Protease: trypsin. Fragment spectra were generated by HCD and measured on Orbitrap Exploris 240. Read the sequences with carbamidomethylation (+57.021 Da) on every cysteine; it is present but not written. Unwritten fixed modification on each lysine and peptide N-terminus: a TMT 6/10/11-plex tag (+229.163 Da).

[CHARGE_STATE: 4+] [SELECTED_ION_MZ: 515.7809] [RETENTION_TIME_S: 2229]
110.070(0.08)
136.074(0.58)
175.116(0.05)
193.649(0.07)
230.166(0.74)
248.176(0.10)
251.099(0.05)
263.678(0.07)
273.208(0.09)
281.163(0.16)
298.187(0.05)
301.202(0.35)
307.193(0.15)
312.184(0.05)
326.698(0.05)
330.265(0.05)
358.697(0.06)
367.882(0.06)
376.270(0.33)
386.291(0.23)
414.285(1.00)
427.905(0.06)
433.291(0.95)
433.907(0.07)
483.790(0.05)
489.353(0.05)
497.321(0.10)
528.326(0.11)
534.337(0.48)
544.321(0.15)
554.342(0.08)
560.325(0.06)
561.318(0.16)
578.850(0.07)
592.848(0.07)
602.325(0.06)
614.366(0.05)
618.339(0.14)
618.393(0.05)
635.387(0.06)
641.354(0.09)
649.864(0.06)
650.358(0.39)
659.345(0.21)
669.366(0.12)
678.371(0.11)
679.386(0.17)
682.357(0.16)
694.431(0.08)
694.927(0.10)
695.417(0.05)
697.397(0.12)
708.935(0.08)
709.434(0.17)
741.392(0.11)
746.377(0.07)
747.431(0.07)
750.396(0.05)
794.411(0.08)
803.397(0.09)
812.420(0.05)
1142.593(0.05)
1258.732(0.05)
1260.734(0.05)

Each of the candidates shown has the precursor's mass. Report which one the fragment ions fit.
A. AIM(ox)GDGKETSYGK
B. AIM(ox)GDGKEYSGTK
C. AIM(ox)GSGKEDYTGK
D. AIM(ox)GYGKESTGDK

Option C.

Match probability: 0.99
Annotation:
  136.07 immonium Y
  230.17 tag ion
  273.21 a1
  301.20 b1
  376.27 y1
  386.29 a2
  414.29 b2
  433.29 y2
  497.32 b3-CH4SO
  534.34 y3
  544.32 GKE internal
  554.34 b4-CH4SO
  560.33 b7²⁺
  561.32 b3
  602.33 KED internal
  618.34 b4
  641.35 y7-NH3²⁺
  649.86 y7²⁺
  659.35 GKED internal
  669.37 y8-H2O²⁺
  678.37 y8²⁺
  679.39 y4-H2O
  682.36 b9²⁺
  697.40 y4
  741.39 y10-H2O²⁺
  750.40 y10²⁺
  794.41 y5-H2O
  812.42 y5